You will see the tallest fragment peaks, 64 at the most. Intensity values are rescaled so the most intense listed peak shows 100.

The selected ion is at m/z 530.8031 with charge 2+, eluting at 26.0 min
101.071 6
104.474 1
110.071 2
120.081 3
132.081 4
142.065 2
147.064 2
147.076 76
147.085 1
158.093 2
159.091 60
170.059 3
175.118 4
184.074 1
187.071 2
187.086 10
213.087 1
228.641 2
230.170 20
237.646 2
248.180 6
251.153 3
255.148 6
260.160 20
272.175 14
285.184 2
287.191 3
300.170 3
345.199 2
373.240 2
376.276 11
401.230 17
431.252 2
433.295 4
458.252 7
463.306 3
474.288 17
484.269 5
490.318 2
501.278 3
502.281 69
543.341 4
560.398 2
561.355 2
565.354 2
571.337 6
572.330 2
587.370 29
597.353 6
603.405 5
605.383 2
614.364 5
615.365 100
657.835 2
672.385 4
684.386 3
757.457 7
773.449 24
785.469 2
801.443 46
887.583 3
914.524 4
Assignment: (tmt)-GNTIWIQ, firm, 99%
Molecular formula: C46[13C]4H78N11[15N]O13
Precursor mass error: +0.1 ppm
Explained intensity: 78%
Backbone bonds with an ion: 6 of 6
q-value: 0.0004
Protein match: Rho GTPase-activating protein 24 (ARHGAP24, A0A8V0XM50)
Measured neutral mass: 1059.592 Da
Order not fixed by the main ion series: none
Fragment assignments:
615.365 → b4
147.076 → y1
502.281 → b3
159.091 → imm W
801.443 → b5
587.370 → a4
773.449 → a5
230.170 → whole tag
260.160 → y2
401.230 → b2
474.288 → a3
272.175 → IW-28 internal
597.353 → b4-18
101.071 → imm Q
484.269 → b3-18
914.524 → b6
287.191 → b1
300.170 → IW internal
373.240 → a2

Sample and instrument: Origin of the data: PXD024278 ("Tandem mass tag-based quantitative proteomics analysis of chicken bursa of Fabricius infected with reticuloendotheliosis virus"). Species of origin: Gallus gallus. Conditions of this sample: strain: specific-pathogen-free chicken; material: bursa of Fabricius; fraction: 5. The peptides result from digestion with trypsin. The spectra come from Q Exactive Plus, and fragmentation was by HCD.